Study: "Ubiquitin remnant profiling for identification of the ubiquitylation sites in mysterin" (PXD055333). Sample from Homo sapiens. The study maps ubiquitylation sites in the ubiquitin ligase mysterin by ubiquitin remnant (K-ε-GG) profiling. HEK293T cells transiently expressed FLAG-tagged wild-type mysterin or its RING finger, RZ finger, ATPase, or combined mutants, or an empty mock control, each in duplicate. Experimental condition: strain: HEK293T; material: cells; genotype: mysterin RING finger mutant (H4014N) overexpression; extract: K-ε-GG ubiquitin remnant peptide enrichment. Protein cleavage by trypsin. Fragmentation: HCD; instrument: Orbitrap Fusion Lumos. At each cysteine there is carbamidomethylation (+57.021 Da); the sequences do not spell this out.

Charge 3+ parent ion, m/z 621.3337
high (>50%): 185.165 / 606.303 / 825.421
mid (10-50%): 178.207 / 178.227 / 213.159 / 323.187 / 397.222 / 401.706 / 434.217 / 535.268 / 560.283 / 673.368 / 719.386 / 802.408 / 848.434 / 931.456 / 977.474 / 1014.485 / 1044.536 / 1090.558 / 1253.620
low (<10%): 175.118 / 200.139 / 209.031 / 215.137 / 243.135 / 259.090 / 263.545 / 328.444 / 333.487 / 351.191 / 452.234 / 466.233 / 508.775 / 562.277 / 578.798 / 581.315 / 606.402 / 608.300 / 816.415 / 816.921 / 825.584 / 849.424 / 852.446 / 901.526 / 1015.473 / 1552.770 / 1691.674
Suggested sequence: VLPGK(+114.04)YLEEIATQMR (almost certain, 99%)
Mods: a diglycine remnant of ubiquitin on K5 | Molecular formula: C82H136N22O25S | Calculated monoisotopic mass: 1860.9768 Da | Mass error: +1.3 ppm | Cleavages seen: 11 of 14 | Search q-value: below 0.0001 | Order not fixed by the main ion series: V1-L2, G4-K5, Q13-M14
Peaks accounted for:
m/z 175.12: y1
m/z 185.17: a2
m/z 213.16: b2
m/z 243.14: internal LE
m/z 259.09: internal EE
m/z 351.19: y6-H2O++
m/z 397.22: internal PGK(+114.04)
m/z 434.22: y3
m/z 535.27: y4
m/z 560.28: internal PGK(+114.04)Y
m/z 606.30: y5
m/z 673.37: internal PGK(+114.04)YL
m/z 719.39: y6
m/z 802.41: internal PGK(+114.04)YLE
m/z 816.42: y13-H2O++
m/z 816.92: y13-H2O++ iso1
m/z 825.42: y13++
m/z 848.43: y7
m/z 977.47: y8
m/z 1090.56: y9
m/z 1253.62: y10
m/z 1552.77: y12